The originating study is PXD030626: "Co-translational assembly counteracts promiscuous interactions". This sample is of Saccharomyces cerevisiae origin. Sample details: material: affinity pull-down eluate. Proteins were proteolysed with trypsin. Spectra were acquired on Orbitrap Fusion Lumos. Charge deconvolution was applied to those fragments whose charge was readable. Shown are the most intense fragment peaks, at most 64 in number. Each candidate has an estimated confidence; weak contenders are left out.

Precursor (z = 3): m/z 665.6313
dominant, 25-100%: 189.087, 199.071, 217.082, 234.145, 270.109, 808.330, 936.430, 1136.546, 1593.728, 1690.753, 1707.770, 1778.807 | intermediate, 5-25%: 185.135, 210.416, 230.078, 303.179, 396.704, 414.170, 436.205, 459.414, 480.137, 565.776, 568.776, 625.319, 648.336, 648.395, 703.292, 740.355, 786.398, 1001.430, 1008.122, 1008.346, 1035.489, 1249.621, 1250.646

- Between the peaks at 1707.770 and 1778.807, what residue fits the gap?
  The residue mass of alanine (A) is 71.037, which matches the gap of 71.037.

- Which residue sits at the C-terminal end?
  K (lysine).

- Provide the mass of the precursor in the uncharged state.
  Take the m/z, subtract 1.00728, multiply what remains by 3, and you get 1993.872 Da.

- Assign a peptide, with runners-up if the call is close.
  DTANDNDITVKENESDSK, probability 0.99

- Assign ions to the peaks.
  {"a2": 189.087, "b2-H2O": 199.071, "b2": 217.082, "int. ND": 230.078, "y2": 234.145, "b3-H2O": 270.109, "y4": 436.205, "y10²⁺": 568.776, "y11²⁺": 625.319, "y7": 808.330, "y8": 936.430, "y9": 1035.489, "y10": 1136.546, "y11": 1249.621, "y14": 1593.728, "y15-NH3": 1690.753, "y15": 1707.770, "y16": 1778.807}

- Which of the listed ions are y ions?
  y2, y4, y7, y8, y9, y10, y11, y14, y15 and y16.